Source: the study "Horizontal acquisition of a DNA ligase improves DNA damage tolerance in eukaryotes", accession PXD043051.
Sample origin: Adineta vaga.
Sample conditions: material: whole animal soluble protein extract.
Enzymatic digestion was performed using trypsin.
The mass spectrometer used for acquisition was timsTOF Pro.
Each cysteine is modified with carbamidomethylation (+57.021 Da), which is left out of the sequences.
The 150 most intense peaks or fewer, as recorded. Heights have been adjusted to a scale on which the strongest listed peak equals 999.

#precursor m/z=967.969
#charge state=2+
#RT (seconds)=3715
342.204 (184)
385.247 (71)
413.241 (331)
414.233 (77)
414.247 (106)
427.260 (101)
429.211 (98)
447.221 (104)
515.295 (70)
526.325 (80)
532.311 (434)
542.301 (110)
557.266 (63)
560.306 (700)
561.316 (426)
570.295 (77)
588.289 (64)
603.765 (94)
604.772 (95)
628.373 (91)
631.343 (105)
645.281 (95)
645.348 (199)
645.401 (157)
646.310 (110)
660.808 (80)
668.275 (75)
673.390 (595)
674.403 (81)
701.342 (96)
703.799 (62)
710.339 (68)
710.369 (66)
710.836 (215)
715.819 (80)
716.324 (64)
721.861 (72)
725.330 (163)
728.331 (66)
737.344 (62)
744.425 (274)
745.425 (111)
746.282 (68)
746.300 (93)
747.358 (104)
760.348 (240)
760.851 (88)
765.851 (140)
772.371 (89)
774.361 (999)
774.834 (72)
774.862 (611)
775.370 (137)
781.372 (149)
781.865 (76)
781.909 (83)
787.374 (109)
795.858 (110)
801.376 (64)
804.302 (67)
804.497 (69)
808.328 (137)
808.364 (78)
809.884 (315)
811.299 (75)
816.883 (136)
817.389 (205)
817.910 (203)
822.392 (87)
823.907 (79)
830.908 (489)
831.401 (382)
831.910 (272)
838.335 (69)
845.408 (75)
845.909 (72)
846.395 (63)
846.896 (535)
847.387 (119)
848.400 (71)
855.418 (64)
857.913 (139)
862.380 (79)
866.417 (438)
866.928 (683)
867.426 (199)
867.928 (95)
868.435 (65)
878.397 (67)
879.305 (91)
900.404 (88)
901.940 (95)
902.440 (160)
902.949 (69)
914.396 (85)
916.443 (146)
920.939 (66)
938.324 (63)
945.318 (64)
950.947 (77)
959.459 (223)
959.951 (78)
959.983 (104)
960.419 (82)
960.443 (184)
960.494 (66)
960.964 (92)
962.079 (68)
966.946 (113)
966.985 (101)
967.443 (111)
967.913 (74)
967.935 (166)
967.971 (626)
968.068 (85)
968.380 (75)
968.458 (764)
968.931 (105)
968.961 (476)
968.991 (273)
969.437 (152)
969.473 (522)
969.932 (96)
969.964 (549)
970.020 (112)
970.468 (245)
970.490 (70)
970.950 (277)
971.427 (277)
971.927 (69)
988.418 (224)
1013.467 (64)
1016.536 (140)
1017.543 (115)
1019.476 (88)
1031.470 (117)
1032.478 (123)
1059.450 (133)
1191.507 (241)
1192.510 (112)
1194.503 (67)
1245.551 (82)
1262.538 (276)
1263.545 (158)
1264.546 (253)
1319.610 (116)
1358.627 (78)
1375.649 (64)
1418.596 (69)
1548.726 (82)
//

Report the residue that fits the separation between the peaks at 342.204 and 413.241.
The interval measures 71.037 and matches alanine (A), residue mass 71.037.

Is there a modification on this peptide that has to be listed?
No, there is none to report.

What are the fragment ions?
646.31 y6, 760.35 y7 +N, 916.44 y8 +R, 1031.47 y9 +D, 1191.51 y10 +C, 1262.54 y11 +A, 1375.65 y12 +L, 342.20 b3 +VIE, 413.24 b4 +A, 560.31 b5 +F, 673.39 b6 +L, 744.43 b7 +A, 1019.48 b9 +CD, 588.29 b10++ +R, 774.36 b13++ +NEE, 830.91 b14++ +L, 866.42 b15++ +A, 901.94 b16++ +A, 1013.47 y9-H2O, 1358.63 y12-NH3, 542.30 b5-H2O, 765.85 b13-NH3++, 822.39 b14-NH3++, 857.91 b15-NH3++, 385.25 a4, 532.31 a5, 959.46 prec-NH3++, 967.97 prec++, 414.25 b4 iso1, 745.43 b7 iso1, 774.86 b13++ iso1, 775.37 b13++ iso2, 902.44 b16++ iso1, 902.95 b16++ iso2, 1032.48 y9 iso1, 1192.51 y10 iso1, 1263.55 y11 iso1

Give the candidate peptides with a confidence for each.
VIEAFLACDRNEELAAN, secure

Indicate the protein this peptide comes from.
UV excision repair protein RAD23 (EDS130_LOCUS26414, A0A814XUU5, Adineta ricciae), residues 367 to 383 (not unique: other genes encoding it, 9).